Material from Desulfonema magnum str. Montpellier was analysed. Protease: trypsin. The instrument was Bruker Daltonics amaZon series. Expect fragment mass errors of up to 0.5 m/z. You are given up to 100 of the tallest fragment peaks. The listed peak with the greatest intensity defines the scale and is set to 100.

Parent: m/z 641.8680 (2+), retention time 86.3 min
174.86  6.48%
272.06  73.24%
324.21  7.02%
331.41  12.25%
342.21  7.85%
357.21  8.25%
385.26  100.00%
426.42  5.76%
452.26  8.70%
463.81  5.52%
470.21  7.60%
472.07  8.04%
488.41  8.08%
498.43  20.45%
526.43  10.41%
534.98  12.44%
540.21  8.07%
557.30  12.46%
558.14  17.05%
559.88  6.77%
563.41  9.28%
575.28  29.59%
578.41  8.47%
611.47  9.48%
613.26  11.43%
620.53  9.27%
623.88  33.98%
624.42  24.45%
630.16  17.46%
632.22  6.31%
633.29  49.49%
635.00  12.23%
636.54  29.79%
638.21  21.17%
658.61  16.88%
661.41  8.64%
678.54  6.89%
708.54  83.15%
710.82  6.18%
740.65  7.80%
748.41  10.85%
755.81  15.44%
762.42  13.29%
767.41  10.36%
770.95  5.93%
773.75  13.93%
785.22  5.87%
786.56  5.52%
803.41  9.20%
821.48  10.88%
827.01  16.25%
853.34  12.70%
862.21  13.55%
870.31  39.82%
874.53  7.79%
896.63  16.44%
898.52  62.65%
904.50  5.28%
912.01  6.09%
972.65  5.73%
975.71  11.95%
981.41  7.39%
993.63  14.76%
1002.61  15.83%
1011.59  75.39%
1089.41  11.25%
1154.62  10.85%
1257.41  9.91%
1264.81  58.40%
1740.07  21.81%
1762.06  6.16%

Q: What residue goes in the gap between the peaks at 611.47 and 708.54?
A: For a gap of 97.07, the match is proline (P), with residue mass 97.05.

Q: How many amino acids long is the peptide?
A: It contains 12 residues.

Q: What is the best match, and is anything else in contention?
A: AGEETSPLLIPR (near certain)

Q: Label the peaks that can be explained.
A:
272.06 → y2
385.26 → y3
470.21 → b5-H2O
488.41 → b5
498.43 → y4
557.30 → b6-H2O
575.28 → b6
611.47 → y5
633.29 → p-H2O 2+
708.54 → y6
767.41 → b8-H2O
896.63 → y8
898.52 → b9
993.63 → b10-H2O
1011.59 → b10
1154.62 → y10